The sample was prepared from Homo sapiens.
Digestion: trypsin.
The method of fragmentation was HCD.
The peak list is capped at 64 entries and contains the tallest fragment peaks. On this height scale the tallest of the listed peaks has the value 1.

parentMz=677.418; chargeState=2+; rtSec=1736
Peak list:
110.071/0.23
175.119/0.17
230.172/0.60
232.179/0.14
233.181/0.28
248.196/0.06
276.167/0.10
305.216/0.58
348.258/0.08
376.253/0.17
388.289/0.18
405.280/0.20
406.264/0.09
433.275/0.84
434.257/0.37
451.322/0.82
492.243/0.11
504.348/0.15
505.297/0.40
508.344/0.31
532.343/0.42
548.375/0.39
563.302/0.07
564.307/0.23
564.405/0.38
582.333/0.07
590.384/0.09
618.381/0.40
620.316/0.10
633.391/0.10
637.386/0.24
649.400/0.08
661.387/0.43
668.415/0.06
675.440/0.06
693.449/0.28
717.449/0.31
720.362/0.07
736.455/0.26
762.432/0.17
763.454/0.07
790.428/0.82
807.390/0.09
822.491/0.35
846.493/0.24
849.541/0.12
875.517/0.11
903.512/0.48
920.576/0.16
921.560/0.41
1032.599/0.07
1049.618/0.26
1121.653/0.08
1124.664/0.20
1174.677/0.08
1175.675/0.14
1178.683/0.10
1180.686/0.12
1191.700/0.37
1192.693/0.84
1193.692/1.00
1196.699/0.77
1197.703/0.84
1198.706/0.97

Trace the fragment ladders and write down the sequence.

Charge 2+ and m/z 677.418 put the neutral mass of the precursor at 1352.821 Da.

Start at 19.018 (water plus a proton) and follow the y series from the C-terminus:
y1 451.322: +432.304 = K(+304.21)
y2 508.344: +57.022 = G
y3 637.386: +129.042 = E
y4 736.455: +99.069 = V
y5 849.541: +113.086 = L/I
y6 920.576: +71.035 = A
From the final y ion to the full peptide (MH+): 433.25 = E with the terminal +304.21

Stepping through the b ions from the N-terminus, beginning from a proton (1.007):
b1 434.257: +433.250 = E with the terminal +304.21
b2 505.297: +71.040 = A
b3 618.381: +113.084 = L/I
b4 717.449: +99.068 = V
b5 846.493: +129.044 = E
b6 903.512: +57.019 = G
Step from the final b ion to the whole peptide (MH+ - H2O): 432.31 = K(+304.21)

The peptide matched here is (tmtpro)-EAIVEGK(tmtpro); its mass is calculated as 1352.816 Da. The masses do not tell L from I, so that choice is not read from the ladders.

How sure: very strong
Annotation: y1 at 451.32; y2 at 508.34; y3 at 637.39; y4 at 736.46; y5 at 849.54; y6 at 920.58; b1 at 434.26; b2 at 505.30; b3 at 618.38; b4 at 717.45; b5 at 846.49; b6 at 903.51; a1 at 406.26; a3 at 590.38; a6 at 875.52; precursor-18^2+ at 668.42; intact tag at 305.22